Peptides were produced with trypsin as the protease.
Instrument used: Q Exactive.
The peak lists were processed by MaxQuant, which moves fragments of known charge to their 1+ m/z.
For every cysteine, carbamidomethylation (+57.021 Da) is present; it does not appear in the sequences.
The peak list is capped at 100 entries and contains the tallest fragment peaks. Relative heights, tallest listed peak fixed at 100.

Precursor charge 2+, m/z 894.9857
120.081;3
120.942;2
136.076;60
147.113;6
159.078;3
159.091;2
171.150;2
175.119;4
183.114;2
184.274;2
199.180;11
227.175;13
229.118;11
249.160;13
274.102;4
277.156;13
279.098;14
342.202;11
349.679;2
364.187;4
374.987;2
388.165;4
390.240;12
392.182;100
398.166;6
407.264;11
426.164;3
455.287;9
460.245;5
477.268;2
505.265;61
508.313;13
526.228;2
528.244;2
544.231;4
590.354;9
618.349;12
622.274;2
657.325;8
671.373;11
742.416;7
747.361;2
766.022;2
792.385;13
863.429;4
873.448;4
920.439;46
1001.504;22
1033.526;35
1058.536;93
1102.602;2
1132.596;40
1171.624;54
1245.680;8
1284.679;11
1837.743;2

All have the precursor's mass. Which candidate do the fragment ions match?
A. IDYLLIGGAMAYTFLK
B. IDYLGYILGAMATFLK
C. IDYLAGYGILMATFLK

Result: A, IDYLLIGGAMAYTFLK. b and y ions that find a matching peak: 13 for A, 7 for B and 7 for C.

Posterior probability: 99%
What each peak is:
120.081 → immonium F
136.076 → immonium Y
147.113 → y1+
199.180 → int LL-CO
227.175 → int LL
229.118 → b2+
249.160 → int YL-CO
277.156 → int YL
279.098 → int DY
364.187 → a3+
390.240 → y3-NH3+
392.182 → b3+
407.264 → y3+
477.268 → a4+
505.265 → b4+
508.313 → y4+
590.354 → a5+
618.349 → b5+
671.373 → y5+
742.416 → y6+
873.448 → y7+
1001.504 → y9+
1058.536 → y10+
1171.624 → y11+